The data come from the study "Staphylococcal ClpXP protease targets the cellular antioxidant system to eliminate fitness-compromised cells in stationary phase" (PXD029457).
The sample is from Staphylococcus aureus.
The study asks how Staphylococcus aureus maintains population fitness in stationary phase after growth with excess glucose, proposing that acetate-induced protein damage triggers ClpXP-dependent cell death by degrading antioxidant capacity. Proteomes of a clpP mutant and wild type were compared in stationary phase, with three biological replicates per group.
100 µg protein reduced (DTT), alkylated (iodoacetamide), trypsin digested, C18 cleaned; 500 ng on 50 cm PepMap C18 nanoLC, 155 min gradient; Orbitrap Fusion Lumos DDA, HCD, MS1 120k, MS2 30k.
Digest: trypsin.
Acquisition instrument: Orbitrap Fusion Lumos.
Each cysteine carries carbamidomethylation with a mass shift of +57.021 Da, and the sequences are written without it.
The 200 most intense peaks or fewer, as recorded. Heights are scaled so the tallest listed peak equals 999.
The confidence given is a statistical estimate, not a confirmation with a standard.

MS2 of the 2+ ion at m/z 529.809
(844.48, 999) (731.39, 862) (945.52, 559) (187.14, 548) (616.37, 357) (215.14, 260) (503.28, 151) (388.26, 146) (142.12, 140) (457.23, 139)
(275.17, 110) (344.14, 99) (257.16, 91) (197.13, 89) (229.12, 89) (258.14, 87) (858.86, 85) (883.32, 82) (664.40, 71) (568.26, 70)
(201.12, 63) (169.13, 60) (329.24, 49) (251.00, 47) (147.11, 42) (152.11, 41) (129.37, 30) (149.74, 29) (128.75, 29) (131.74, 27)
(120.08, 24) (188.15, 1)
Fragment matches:
mz,ion
147.11,y1
187.14,a2
188.15,a2 isotope
197.13,b2-H2O
201.12,internal ID-CO
215.14,b2
229.12,internal ID
257.16,y2-H2O
258.14,y2-NH3
275.17,y2
344.14,internal DID
388.26,y3
457.23,internal IDID
503.28,y4
616.37,y5
731.39,y6
844.48,y7
945.52,y8
Match: LTIDIDLQK
Certainty: 0.99
Lower-ranked matches: -
Modified residues: none; Formula: C47H83N11O16; Monoisotopic mass: 1057.6019 Da; Cleavages seen: 8 of 8; Order not shown by the fragments: none